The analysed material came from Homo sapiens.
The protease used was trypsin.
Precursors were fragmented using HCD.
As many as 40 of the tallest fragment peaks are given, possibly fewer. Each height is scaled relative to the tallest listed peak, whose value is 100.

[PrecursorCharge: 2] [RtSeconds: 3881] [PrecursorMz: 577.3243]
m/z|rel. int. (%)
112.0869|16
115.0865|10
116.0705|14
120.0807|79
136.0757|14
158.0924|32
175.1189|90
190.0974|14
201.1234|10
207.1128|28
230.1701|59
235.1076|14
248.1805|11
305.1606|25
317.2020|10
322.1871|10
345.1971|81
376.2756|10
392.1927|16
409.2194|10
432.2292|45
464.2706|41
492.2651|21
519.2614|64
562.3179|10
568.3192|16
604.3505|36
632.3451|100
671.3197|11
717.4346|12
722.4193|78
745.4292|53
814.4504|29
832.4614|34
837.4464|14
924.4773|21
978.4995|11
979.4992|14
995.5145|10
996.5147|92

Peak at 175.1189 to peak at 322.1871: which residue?
The distance between the peaks is 147.0682, which fits the residue mass of phenylalanine (F), 147.0684.

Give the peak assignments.
y1 175.1189 | y2 322.1871 | y3 409.2194 | y6 722.4193 | y7 837.4464 | b1 317.2020 | b2 432.2292 | b3 519.2614 | b4 632.3451 | b5 745.4292 | b6 832.4614 | y1-NH3 158.0924 | y2-NH3 305.1606 | y3-NH3 392.1927 | b6-H2O 814.4504 | a4 604.3505 | a5 717.4346 | parent-H2O^2 568.3192 | internal SL 201.1234 | internal SF-CO 207.1128 | internal SF 235.1076 | Imm-R-NH3 112.0869 | Imm-F 120.0807 | whole tag 230.1701

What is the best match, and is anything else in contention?
(+229.16)-SDSLLSFR (0.99)

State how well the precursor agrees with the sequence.
From the calculated m/z, 577.3244, an error of -0.1 ppm follows.

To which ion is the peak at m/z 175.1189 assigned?
That's y1 at m/z 175.1189, in other words the last residue (R), charge 1+.

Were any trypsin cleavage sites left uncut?
Zero.